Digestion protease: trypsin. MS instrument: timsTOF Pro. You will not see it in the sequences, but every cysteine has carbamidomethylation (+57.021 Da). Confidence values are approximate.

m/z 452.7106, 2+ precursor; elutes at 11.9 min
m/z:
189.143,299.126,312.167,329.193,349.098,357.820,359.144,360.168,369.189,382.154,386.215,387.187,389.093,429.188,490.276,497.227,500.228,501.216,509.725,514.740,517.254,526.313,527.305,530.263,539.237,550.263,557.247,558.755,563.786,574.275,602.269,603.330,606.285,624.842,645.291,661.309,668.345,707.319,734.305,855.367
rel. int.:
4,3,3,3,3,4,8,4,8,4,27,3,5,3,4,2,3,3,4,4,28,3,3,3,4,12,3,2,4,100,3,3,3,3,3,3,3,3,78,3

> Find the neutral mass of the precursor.
(m/z − 1.00728) × 2 = 903.407 Da.

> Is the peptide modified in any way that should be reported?
Nope.

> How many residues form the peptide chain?
A total of 9 residues.

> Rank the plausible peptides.
#1 GLCGMGGPR (0.99)

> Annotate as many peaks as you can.
312.167  y3-NH3
329.193  y3
349.098  int CGM
359.144  y7-NH3²⁺
369.189  y4-NH3
386.215  y4
500.228  y5-NH3
517.254  y5
557.247  y6-NH3
574.275  y6
734.305  y7